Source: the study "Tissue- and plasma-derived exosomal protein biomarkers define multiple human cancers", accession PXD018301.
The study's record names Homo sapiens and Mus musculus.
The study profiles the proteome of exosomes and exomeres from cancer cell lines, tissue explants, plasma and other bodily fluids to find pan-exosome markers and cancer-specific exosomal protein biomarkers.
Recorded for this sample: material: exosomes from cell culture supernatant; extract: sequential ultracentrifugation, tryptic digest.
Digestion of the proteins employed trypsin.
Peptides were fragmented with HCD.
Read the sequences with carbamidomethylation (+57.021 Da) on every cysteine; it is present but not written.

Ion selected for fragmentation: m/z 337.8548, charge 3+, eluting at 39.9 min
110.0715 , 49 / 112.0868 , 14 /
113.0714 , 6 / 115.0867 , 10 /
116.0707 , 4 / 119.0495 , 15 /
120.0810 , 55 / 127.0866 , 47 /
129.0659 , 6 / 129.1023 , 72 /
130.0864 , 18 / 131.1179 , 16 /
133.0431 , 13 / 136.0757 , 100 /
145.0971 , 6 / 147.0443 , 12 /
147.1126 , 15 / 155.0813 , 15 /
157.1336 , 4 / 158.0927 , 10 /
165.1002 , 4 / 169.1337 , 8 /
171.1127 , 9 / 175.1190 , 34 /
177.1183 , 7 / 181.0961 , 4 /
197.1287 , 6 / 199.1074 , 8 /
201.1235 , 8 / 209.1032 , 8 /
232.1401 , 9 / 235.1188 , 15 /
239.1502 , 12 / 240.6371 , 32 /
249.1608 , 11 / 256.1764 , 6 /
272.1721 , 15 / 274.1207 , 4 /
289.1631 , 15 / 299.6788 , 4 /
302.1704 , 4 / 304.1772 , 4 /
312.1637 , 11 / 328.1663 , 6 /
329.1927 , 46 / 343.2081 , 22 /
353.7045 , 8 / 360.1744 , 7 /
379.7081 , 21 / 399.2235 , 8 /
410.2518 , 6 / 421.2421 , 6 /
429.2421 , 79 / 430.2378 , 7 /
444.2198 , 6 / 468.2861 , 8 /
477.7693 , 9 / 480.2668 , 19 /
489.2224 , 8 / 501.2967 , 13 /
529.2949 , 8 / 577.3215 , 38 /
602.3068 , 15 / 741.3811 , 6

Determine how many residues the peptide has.
9 residues in total.

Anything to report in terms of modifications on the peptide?
No, none to report.

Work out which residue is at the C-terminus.
That is arginine (R).

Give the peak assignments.
y(1) (175.1190); y(2) (232.1401); y(3) (329.1927); y(3) 2+ (165.1002); y(4) (489.2224); y(5) (602.3068); y(6) 2+ (379.7081); y(7) 2+ (429.2421); y(8) 2+ (477.7693); b(2) (155.0813); b(4) (410.2518); y(1)-NH3 (158.0927); y(3)-NH3 (312.1637); y(6)-NH3 (741.3811); a(2) (127.0866); internal VRLC (529.2949); immonium R-NH3 (112.0868); immonium C(cam) (133.0431)

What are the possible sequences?
GPVRLCPGR
Reliability: confident
Alternative assignments: none found

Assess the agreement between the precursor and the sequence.
By calculation the m/z is 337.8554, which means an error of -1.8 ppm.

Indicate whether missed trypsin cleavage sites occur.
Count: 1. Location: after R4.

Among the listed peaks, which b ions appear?
b2 and b4.

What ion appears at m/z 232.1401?
m/z 232.1401 = y(2); the last 2 residues (GR), charge 1+.